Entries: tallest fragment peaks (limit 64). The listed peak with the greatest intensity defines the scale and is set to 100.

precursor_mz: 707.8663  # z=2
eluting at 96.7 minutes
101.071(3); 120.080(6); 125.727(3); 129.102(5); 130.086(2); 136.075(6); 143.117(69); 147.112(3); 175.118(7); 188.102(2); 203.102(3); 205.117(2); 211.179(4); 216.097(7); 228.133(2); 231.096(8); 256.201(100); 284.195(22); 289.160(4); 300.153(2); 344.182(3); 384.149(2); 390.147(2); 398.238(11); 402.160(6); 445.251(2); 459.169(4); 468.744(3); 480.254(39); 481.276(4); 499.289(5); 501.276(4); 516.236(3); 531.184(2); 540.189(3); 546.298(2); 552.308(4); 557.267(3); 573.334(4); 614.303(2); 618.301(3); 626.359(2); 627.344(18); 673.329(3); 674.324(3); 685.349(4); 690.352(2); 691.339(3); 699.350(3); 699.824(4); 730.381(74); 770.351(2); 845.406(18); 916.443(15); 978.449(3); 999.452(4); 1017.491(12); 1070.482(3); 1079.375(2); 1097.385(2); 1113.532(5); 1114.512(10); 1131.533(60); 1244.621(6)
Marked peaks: 143.117 is a1; 175.118 is y1; 188.102 is internal-NT-CO; 216.097 is internal-NT; 228.133 is internal-IN; 256.201 is a2; 284.195 is b2; 289.160 is y3; 398.238 is b3; 402.160 is internal-NTAD; 445.251 is y5; 481.276 is b4-H2O; 499.289 is b4; 546.298 is y6; 552.308 is b5-H2O; 557.267 is y12-H2O++; 614.303 is y13-NH3++; 685.349 is b6; 699.350 is prec-NH3++; 730.381 is y8; 845.406 is y9; 916.443 is y10; 1017.491 is y11; 1113.532 is y12-H2O; 1114.512 is y12-NH3; 1131.533 is y12; 1244.621 is y13
Sequence: [Carbamidomethyl]-LINTADPSTGVGGR
How sure: medium
Observed mass: 1413.718 Da

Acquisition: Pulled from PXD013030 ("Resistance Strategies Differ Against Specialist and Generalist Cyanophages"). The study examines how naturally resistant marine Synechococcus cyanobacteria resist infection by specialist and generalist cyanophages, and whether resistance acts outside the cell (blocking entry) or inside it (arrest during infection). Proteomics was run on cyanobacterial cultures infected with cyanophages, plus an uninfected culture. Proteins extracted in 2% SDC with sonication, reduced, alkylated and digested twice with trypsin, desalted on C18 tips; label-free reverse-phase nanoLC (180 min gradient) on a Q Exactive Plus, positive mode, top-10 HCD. Recorded for this sample: organism: Synechococcus; treatment: cyanophage infection. Enzyme: trypsin. Fragmented by HCD.